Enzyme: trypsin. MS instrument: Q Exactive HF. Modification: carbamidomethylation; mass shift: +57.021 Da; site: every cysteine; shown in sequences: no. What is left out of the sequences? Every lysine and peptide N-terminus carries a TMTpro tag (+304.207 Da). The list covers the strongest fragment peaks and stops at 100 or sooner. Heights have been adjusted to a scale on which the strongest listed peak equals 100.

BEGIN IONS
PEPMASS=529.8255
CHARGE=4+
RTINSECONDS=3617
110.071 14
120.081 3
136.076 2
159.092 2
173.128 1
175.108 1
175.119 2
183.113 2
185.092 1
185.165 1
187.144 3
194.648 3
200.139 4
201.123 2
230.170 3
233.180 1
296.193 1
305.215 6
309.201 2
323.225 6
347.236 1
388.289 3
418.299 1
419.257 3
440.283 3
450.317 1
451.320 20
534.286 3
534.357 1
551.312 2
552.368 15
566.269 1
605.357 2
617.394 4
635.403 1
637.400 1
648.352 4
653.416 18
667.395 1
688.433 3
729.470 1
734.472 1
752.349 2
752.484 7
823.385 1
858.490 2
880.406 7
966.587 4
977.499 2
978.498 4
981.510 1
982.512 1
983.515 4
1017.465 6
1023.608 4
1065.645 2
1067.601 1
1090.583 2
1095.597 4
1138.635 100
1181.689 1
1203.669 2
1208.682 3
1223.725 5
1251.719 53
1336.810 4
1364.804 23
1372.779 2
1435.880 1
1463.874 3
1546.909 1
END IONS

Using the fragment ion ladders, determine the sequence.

Converting the precursor at m/z 529.8255 (4+) to neutral mass gives 2115.273 Da.

For the y series, read from the C-terminus and start from water plus a proton (19.018):
y1 451.320: +432.302 = K(+304.21)
y2 552.368: +101.048 = T
y3 653.416: +101.048 = T
y4 752.484: +99.068 = V
The last y ion falls 1363.80 short of MH+, which corresponds to a stretch of undetermined residues

Here is the b series, read from the N-terminus and starting from a proton (1.007):
b1 419.257: +418.250 = N with the terminal +304.21
b2 534.286: +115.029 = D
b3 966.587: +432.301 = K(+304.21)
b4 1023.608: +57.021 = G
b5 1138.635: +115.027 = D
b6 1251.719: +113.084 = L/I
b7 1364.804: +113.085 = L/I
b8 1463.874: +99.070 = V
Mass difference, last b ion to MH+ minus H2O: 634.40 = a stretch of undetermined residues

Result: NDKGDIIVTTK, 2115.272 Da (calculated). The steps do not tell L from I, so the letters chosen there are not shown by the ladders.

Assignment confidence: 99%
Peak assignments: 1138.635: b5+, 1251.719: b6+, 1364.804: b7+, 451.320: y1+, 653.416: y3+, 552.368: y2+, 752.484: y4+, 305.215: intact tag, 1223.725: a6+, 1336.810: a7+, 966.587: b3+, 1023.608: b4+, 1463.874: b8+, 534.286: b2+, 419.257: b1+, 183.113: internal VT-H2O, 201.123: internal VT, 605.357: internal DKG, 173.128: internal VT-CO, 534.357: y2-H2O+, 635.403: y3-H2O+, 734.472: y4-H2O+, 1546.909: b9-H2O+, 1435.880: a8+